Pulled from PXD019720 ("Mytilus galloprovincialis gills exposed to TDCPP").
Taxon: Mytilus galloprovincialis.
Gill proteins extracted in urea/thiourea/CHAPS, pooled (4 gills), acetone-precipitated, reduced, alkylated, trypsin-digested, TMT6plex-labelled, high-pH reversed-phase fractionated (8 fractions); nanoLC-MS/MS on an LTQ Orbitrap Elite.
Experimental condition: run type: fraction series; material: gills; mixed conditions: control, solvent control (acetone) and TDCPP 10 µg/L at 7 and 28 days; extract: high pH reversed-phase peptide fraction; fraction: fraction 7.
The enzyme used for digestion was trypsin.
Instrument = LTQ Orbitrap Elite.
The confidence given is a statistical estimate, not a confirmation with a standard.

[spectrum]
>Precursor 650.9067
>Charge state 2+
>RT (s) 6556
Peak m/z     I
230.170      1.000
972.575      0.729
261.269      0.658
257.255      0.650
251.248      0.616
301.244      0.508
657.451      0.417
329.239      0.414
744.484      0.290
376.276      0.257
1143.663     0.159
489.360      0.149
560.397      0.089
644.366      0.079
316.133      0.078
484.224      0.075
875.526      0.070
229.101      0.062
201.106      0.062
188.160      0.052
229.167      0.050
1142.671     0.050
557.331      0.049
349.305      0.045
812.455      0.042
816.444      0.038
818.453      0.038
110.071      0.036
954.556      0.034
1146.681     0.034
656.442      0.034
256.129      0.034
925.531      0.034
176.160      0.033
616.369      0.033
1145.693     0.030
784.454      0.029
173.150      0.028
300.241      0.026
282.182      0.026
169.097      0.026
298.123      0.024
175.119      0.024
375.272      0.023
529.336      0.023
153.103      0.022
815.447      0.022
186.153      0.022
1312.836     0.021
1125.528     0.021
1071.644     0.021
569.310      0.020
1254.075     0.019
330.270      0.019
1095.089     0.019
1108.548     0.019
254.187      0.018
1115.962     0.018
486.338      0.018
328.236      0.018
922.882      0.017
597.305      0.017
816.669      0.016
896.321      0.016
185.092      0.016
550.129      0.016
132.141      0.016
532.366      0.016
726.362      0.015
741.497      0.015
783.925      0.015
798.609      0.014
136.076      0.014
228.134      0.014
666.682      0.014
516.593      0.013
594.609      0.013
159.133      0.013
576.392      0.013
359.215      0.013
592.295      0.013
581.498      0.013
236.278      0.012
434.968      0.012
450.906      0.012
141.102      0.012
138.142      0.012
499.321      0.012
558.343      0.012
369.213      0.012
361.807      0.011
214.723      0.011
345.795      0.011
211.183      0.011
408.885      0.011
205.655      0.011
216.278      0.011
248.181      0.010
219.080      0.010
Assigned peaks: whole tag at 230.170, y7 at 972.575, a1 at 301.244, y4 at 657.451, b1 at 329.239, y5 at 744.484, y1 at 376.276, y2 at 489.360, y3 at 560.397, b4 at 644.366, internal-PMS at 316.133, internal-PMSPA at 484.224, y6 at 875.526, b3 at 557.331, b6 at 812.455, y7-18 at 954.556, internal-SPA at 256.129, b7 at 925.531, a4 at 616.369, a6 at 784.454, internal-PAI at 282.182, internal-PMS-18 at 298.123, a3 at 529.336, internal-PMSPAI at 597.305, internal-SPAI at 369.213
Proposed peptide: [TMT6plex]-VPMSPAIK[TMT6plex]
How sure: confident
PTMs: a TMT 6/10/11-plex tag on the N-terminus and a TMT 6/10/11-plex tag on K8
Formula: C54[13C]8H107N11[15N]2O14S
Precursor mass error: -0.1 ppm
Intensity explained: 56%
Bonds covered: 7 of 7
Protein: Calcium-transporting ATPase (MGAL_10B034809, A0A8B6G4E0)
Precursor neutral mass: 1299.799 Da
Residues whose order the peaks leave open: none